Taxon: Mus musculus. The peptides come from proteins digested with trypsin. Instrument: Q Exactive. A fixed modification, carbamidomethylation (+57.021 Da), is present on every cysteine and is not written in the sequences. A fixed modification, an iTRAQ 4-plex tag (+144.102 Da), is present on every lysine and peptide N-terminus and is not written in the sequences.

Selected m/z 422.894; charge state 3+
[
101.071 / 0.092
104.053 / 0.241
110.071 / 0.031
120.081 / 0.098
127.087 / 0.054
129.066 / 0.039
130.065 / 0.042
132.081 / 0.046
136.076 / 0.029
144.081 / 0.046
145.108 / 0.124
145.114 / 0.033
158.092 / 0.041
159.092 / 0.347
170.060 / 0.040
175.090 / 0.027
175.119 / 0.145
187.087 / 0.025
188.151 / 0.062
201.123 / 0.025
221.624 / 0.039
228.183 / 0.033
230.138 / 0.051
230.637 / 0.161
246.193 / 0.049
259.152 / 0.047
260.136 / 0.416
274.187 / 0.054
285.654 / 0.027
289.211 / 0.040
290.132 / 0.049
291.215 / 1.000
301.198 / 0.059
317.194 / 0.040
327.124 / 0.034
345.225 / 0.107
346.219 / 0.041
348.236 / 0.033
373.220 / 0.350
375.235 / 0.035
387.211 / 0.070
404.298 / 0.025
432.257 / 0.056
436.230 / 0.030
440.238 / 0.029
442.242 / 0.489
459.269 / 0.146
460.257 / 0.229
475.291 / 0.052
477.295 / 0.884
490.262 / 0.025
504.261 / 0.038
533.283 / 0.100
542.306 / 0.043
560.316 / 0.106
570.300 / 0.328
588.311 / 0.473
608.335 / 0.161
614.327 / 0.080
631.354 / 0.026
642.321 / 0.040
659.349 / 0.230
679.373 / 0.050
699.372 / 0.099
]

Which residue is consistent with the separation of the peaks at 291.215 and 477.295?
That is a gap of 186.080, so it matches tryptophan (W) (residue mass 186.079).

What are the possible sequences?
DLSQAMWK, 99%

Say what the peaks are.
immonium Q: 101.071
immonium M: 104.053
tag ion: 145.108
immonium W: 159.092
int LS: 201.123
y2-NH3(2+): 230.637
b1: 260.136
y1-NH3: 274.187
y1: 291.215
a2: 345.225
b2: 373.220
a3: 432.257
b3-H2O: 442.242
b3: 460.257
y2: 477.295
a4: 560.316
b4-H2O: 570.300
b4: 588.311
y3: 608.335
a5: 631.354
b5-NH3: 642.321
b5: 659.349
y4: 679.373

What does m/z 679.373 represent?
m/z 679.373 is labelled y4, which refers to the last 4 residues (AMWK), charge 1+.